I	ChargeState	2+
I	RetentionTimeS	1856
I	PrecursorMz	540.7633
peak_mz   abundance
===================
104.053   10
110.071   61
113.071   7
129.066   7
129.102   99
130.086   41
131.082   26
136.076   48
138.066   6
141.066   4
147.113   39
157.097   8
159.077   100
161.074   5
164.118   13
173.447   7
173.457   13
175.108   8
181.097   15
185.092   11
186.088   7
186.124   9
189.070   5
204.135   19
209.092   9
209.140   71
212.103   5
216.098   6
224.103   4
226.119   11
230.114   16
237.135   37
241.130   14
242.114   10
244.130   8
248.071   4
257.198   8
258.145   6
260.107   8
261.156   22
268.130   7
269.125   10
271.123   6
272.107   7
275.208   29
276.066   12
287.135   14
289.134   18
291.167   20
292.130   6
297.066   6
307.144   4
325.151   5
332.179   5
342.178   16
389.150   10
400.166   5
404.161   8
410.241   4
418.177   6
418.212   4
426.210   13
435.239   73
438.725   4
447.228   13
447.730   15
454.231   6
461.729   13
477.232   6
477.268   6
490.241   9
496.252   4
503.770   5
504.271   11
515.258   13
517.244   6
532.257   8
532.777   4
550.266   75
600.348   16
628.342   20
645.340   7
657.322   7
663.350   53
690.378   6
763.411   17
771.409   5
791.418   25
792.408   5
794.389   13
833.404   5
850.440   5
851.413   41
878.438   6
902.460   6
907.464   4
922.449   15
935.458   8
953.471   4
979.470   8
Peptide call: TGAGMLDC[+57.0215]KK
Match probability: 0.99
Other contenders: nothing close
Mods: carbamidomethylation on C8 | Elemental formula: C43H77N13O15S2 | Theoretical neutral mass: 1079.5104 Da | Error: +1.6 ppm | Source protein: Elongation factor Ts (tsf, Q8R600) | Protein positions: 16-25 | Measured neutral mass: 1079.512 Da
Fragment matches:
147.113 y1
275.208 y2
435.239 y3
550.266 y4
663.350 y5
332.179 y5^2
794.389 y6
851.413 y7
426.210 y7^2
922.449 y8
461.729 y8^2
979.470 y9
490.241 y9^2
159.077 b2
230.114 b3
287.135 b4
418.177 b5
129.102 y1-H2O
130.086 y1-NH3
257.198 y2-H2O
418.212 y3-NH3
532.257 y4-H2O
645.340 y5-H2O
833.404 y7-H2O
141.066 b2-H2O
212.103 b3-H2O
269.125 b4-H2O
400.166 b5-H2O
131.082 a2
129.066 int GA
161.074 int GM-CO
186.088 int GAG
189.070 int GM
248.071 int DC[+57.0215]-CO
260.107 int AGM
276.066 int DC[+57.0215]
289.134 int C[+57.0215]K
389.150 int LDC[+57.0215]
404.161 int DC[+57.0215]K
517.244 int LDC[+57.0215]K
104.053 imm M
Probably mixed in: TREQLYSGK (2+), giving y2 204.135, y3 291.167, y4 454.231, b4 515.258, b5 628.342, b7 878.438, b8 935.458

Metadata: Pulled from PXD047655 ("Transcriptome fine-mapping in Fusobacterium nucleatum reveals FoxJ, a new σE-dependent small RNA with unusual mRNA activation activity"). The sample derives from Fusobacterium nucleatum subsp. nucleatum ATCC 23726. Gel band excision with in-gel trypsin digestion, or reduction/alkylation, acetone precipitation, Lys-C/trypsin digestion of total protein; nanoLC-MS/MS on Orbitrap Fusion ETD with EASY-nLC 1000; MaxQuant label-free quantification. Sample conditions: strain: ATCC 23726; material: cells; genome: NZ_CP028109.1. The peptides result from digestion with trypsin. Fragmentation: HCD; instrument: Orbitrap Fusion.